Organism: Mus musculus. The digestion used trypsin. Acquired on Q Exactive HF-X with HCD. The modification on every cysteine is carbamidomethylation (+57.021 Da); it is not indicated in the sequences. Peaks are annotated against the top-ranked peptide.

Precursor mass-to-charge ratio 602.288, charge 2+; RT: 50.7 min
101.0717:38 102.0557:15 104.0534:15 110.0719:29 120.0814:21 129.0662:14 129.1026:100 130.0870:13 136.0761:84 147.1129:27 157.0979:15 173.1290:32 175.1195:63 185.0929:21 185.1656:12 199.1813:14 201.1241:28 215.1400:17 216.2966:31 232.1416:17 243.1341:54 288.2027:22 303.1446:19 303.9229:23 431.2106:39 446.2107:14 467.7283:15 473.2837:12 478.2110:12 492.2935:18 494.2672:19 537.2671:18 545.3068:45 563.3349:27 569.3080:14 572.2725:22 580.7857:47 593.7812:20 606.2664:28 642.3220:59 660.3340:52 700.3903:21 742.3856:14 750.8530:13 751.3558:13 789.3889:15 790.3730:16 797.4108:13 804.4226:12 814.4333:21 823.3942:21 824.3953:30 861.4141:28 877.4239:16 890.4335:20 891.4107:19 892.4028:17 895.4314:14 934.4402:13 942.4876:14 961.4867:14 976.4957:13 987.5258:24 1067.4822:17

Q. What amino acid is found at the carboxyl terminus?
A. The residue is arginine (R).

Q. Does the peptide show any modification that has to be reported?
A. Negative.

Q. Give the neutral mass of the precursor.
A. Computed: 1202.561 Da. Method: (m/z − 1.00728) × 2.

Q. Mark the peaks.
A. 102.0557 (imm. E), 120.0814 (imm. F), 157.0979 (a_2), 175.1195 (y_1), 185.0929 (b_2), 232.1416 (y_2), 593.7812 (parent-NH3++), 642.3220 (y_6), 789.3889 (y_7), 890.4335 (y_8)

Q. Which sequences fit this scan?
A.
#1 SPETFPTPDGR, 99%